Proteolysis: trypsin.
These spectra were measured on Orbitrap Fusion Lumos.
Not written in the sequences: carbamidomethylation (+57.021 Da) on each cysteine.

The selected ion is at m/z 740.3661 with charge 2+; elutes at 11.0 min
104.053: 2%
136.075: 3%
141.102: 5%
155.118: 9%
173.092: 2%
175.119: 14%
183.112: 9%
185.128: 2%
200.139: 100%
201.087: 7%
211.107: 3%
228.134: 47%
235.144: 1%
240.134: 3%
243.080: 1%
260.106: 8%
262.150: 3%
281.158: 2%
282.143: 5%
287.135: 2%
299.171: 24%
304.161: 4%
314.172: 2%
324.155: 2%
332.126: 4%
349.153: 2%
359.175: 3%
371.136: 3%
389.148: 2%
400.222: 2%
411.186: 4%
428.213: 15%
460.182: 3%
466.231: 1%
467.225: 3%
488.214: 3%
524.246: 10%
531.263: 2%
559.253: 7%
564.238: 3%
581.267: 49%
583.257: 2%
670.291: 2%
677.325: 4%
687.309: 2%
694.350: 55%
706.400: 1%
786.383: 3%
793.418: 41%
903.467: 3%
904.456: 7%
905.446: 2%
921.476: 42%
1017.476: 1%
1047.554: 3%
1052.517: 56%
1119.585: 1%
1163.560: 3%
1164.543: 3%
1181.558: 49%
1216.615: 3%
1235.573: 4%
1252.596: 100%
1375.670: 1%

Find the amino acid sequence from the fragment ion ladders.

The precursor ion at m/z 740.3661 carries charge 2+, so its neutral mass is 1478.718 Da.

Series: y; read from: C-terminus; start: water plus a proton (19.018):
y1 175.119: +156.101 = R
y2 304.161: +129.042 = E
y3 467.225: +163.064 = Y
y4 524.246: +57.021 = G
y5 581.267: +57.021 = G
y6 694.350: +113.083 = L/I
y7 793.418: +99.068 = V
y8 921.476: +128.058 = Q
y9 1052.517: +131.041 = M
y10 1181.558: +129.041 = E
y11 1252.596: +71.038 = A
Subtract the last y ion from the whole peptide (MH+): 227.13 = a gap (could be A + R, or L/I + N, or Q + V, in either order)

Starting from a proton (1.007), the b series reads from the N-terminus:
b2 228.134: +227.127 = a gap (could be A + R, or L/I + N, or Q + V, in either order)
b3 299.171: +71.037 = A
b4 428.213: +129.042 = E
b5 559.253: +131.040 = M
b6 687.309: +128.056 = Q
b7 786.383: +99.074 = V

Together the steps give [227.127]AEMQVLGGYER, with each open stretch written as its mass. L stands for leucine or isoleucine, which have the same mass.

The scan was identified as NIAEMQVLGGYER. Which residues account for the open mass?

Gap 227.127 -> NI (227.127)
Its calculated mass is 1478.719 Da, and the precursor gives 1478.718.

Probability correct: 99%
Labelled peaks:
* 175.119 = y1 +R
* 304.161 = y2 +E
* 467.225 = y3 +Y
* 524.246 = y4 +G
* 581.267 = y5 +G
* 694.350 = y6 +L
* 793.418 = y7 +V
* 921.476 = y8 +Q
* 1052.517 = y9 +M
* 1181.558 = y10 +E
* 1252.596 = y11 +A
* 228.134 = b2 +NI
* 299.171 = b3 +A
* 428.213 = b4 +E
* 559.253 = b5 +M
* 687.309 = b6 +Q
* 786.383 = b7 +V
* 287.135 = y2-NH3
* 564.238 = y5-NH3
* 677.325 = y6-NH3
* 903.467 = y8-H2O
* 904.456 = y8-NH3
* 1164.543 = y10-NH3
* 1235.573 = y11-NH3
* 211.107 = b2-NH3
* 281.158 = b3-H2O
* 282.143 = b3-NH3
* 411.186 = b4-NH3
* 670.291 = b6-NH3
* 200.139 = a2
* 531.263 = a5
* 173.092 = internal AE-CO
* 185.128 = internal IA
* 201.087 = internal AE
* 260.106 = internal MQ
* 314.172 = internal IAE
* 332.126 = internal AEM
* 359.175 = internal MQV
* 371.136 = internal EMQ-H2O
* 389.148 = internal EMQ
* 460.182 = internal AEMQ
* 488.214 = internal EMQV
* 104.053 = immonium M
* 136.075 = immonium Y